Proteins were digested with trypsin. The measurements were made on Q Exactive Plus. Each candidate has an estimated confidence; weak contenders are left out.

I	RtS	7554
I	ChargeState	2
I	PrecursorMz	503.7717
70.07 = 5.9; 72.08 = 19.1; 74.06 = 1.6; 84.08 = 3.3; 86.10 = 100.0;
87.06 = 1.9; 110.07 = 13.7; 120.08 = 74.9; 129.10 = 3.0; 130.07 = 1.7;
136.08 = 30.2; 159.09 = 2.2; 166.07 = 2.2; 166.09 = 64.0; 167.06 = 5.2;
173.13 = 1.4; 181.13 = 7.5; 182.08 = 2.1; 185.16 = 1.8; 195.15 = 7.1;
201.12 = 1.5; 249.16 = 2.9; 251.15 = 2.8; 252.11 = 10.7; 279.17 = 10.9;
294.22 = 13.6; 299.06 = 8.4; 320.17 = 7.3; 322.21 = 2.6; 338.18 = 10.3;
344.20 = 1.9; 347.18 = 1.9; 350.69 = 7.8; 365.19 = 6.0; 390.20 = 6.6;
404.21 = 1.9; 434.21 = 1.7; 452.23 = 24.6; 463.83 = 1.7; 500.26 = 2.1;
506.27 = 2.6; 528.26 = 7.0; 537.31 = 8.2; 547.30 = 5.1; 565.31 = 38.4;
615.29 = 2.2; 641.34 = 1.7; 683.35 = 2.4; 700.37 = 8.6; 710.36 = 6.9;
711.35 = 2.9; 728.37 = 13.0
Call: SIHNLYLF
Probability correct: 0.99
Formula: C49H71N11O12
Monoisotopic mass: 1005.5284 Da
Bonds covered: 6 of 7
Measured neutral mass: 1005.529 Da
Termini: one end was not made by the enzyme
Order not shown by the fragments: S1-I2
Explained peaks:
immonium L/I	86.10
immonium N	87.06
immonium H	110.07
immonium F	120.08
immonium Y	136.08
y_1+	166.09
a_2+	173.13
b_2+	201.12
IH internal	251.15
HN internal	252.11
y_2+	279.17
b_3-H2O+	320.17
b_3+	338.18
IHN internal	365.19
b_4-H2O+	434.21
b_4+	452.23
HNLY internal	528.26
a_5+	537.31
b_5-H2O+	547.30
b_5+	565.31
a_6+	700.37
b_6-H2O+	710.36
b_6-NH3+	711.35
b_6+	728.37